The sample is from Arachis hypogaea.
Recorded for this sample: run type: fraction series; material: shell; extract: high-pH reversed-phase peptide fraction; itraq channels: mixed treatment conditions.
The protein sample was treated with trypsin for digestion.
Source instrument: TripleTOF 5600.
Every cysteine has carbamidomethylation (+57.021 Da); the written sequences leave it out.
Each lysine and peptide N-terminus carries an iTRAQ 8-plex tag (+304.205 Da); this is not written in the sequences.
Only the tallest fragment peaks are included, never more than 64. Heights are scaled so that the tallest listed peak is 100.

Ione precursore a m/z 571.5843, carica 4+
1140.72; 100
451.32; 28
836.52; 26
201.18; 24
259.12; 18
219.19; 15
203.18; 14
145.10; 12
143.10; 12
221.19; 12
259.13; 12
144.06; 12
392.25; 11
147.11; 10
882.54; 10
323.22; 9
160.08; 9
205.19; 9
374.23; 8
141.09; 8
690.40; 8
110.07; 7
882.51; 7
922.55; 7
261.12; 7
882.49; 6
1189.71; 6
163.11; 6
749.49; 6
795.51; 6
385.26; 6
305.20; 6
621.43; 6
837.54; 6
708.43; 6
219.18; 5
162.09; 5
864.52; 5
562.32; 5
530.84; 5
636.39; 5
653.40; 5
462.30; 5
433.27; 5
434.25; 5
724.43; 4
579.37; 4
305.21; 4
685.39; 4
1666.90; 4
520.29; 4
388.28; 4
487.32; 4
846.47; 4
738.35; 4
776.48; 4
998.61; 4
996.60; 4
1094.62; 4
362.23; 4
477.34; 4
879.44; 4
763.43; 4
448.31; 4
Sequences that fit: {"KSVHEPM[Oxidation]QTGLK": "90%"}
Modified residues: oxidation on M7 | Formula: C79[13C]21H171N26[15N]3O28S | Mass error: -4.5 ppm | Backbone bonds with an ion: 5 of 11 | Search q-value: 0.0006 | Precursor neutral mass: 2282.308 Da | Stretches of unproven order: K1-V3, P6-T9, G10-L11
Assigned peaks:
1140.72; 100 n/a
451.32; 28 y_1
836.52; 26 n/a
201.18; 24 n/a
259.12; 18 n/a
219.19; 15 n/a
203.18; 14 n/a
145.10; 12 n/a
143.10; 12 n/a
221.19; 12 n/a
259.13; 12 n/a
144.06; 12 n/a
392.25; 11 n/a
147.11; 10 n/a
882.54; 10 n/a
323.22; 9 n/a
160.08; 9 n/a
205.19; 9 n/a
374.23; 8 n/a
141.09; 8 n/a
690.40; 8 n/a
110.07; 7 n/a
882.51; 7 n/a
922.55; 7 n/a
261.12; 7 n/a
882.49; 6 n/a
1189.71; 6 b_5
163.11; 6 n/a
749.49; 6 n/a
795.51; 6 n/a
385.26; 6 n/a
305.20; 6 n/a
621.43; 6 y_3
837.54; 6 n/a
708.43; 6 n/a
219.18; 5 n/a
162.09; 5 n/a
864.52; 5 n/a
562.32; 5 n/a
530.84; 5 b_4++
636.39; 5 n/a
653.40; 5 n/a
462.30; 5 b_3++
433.27; 5 n/a
434.25; 5 n/a
724.43; 4 n/a
579.37; 4 n/a
305.21; 4 whole tag
685.39; 4 n/a
1666.90; 4 n/a
520.29; 4 n/a
388.28; 4 n/a
487.32; 4 n/a
846.47; 4 n/a
738.35; 4 n/a
776.48; 4 n/a
998.61; 4 n/a
996.60; 4 n/a
1094.62; 4 y_7
362.23; 4 n/a
477.34; 4 n/a
879.44; 4 n/a
763.43; 4 n/a
448.31; 4 n/a